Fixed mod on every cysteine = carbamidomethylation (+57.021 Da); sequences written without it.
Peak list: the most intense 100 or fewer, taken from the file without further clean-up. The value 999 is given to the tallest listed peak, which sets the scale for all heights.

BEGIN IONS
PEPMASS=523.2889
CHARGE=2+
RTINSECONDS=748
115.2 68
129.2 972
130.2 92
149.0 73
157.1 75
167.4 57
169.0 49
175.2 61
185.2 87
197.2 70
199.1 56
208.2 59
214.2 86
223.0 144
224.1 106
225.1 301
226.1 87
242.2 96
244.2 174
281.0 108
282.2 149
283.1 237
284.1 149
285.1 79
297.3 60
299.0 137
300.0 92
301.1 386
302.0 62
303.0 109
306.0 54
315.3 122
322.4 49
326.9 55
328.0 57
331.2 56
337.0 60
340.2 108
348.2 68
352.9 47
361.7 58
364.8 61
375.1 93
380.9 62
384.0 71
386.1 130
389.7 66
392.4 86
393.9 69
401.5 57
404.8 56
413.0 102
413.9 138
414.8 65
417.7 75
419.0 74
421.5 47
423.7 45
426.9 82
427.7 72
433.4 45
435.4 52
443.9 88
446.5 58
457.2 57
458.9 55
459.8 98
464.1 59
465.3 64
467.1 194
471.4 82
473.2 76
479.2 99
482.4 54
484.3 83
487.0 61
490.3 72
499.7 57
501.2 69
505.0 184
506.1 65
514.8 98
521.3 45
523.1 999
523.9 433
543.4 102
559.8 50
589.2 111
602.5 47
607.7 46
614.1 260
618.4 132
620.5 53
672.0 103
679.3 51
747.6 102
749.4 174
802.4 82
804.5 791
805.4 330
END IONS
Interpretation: LKGETMAAPK
ID confidence: 99%
Molecular formula: C45H80N12O14S
Calculated mass: 1044.5638 Da
Share of listed intensity explained: 31%
Measured neutral mass: 1044.563 Da
Order not shown by the fragments: T5-M6, P9-K10
Assignments: 129.2 -> y1-H2O, 214.2 -> a2, 225.1 -> b2-NH3, 242.2 -> b2, 244.2 -> y2, 282.2 -> b3-NH3, 297.3 -> y3-H2O, 315.3 -> y3, 386.1 -> y4, 467.1 -> y9++, 618.4 -> y6, 747.6 -> y7, 802.4 -> b8, 804.5 -> y8, 805.4 -> y8 isotope

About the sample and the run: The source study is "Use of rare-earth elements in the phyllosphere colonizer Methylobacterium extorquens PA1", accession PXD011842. Source organism: Methylorubrum extorquens PA1. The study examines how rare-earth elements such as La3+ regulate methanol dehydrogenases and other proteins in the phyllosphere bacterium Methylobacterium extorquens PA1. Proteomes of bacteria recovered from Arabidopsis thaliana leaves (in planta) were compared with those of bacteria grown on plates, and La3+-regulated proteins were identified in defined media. Sample conditions: strain: PA1; material: bacterial cells. Proteolytic enzyme: trypsin. Setup: Orbitrap Fusion, HCD. The fragment scans are low resolution (about ±0.5 m/z).